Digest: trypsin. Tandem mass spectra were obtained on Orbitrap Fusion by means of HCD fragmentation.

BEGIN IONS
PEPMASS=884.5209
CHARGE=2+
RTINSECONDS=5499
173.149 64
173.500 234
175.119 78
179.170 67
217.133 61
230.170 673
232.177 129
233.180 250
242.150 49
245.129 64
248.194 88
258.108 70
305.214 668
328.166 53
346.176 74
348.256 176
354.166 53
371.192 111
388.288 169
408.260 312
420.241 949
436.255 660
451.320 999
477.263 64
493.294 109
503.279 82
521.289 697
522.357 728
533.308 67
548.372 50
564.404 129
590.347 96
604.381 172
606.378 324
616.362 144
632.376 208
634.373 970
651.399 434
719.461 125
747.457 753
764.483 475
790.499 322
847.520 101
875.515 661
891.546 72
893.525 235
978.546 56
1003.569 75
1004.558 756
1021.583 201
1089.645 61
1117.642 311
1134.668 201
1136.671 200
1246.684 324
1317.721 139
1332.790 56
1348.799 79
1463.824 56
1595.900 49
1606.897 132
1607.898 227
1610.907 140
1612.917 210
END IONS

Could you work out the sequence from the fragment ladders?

Given a precursor m/z of 884.5209 and a charge of 2+, the neutral mass equals 1767.027 Da.

y ladder (C-terminus first), start = water + proton (19.018):
y1 451.320: +432.302 = K(+304.21)
y2 522.357: +71.037 = A
y3 651.399: +129.042 = E
y4 764.483: +113.084 = L/I
y5 893.525: +129.042 = E
y6 1021.583: +128.058 = Q
y7 1134.668: +113.085 = L/I
y9 1348.799: +214.131 = a gap consistent with L/I + T
From the last y ion up to MH+: 419.24 = D with the terminal +304.21

b ladder, starting at 1.007 for a proton, read from the N-terminus:
b1 420.241: +419.234 = D with the terminal +304.21
b2 521.289: +101.048 = T
b3 634.373: +113.084 = L/I
b4 747.457: +113.084 = L/I
b5 875.515: +128.058 = Q
b6 1004.558: +129.043 = E
b7 1117.642: +113.084 = L/I
b8 1246.684: +129.042 = E
b9 1317.721: +71.037 = A
Last b ion to MH+ minus water: 432.30 = K(+304.21)

Answer: the peptide is (tmtpro)-DTLLQELEAK(tmtpro), with calculated mass 1767.028 Da. Note that the steps do not separate L from I.

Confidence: high
Interpreted peaks:
451.320,y(1)
634.373,b(3)
420.241,b(1)
1004.558,b(6)
747.457,b(4)
522.357,y(2)
521.289,b(2)
305.214,tag ion
875.515,b(5)
764.483,y(4)
651.399,y(3)
1246.684,b(8)
606.378,a(3)
1117.642,b(7)
893.525,y(5)
1021.583,y(6)
1134.668,y(7)
616.362,b(3)-H2O
1317.721,b(9)
719.461,a(4)
371.192,int(LQE)
493.294,a(2)
847.520,a(5)
503.279,b(2)-H2O
1348.799,y(9)
1003.569,y(6)-H2O
258.108,int(QE)
1089.645,a(7)
242.150,int(LQ)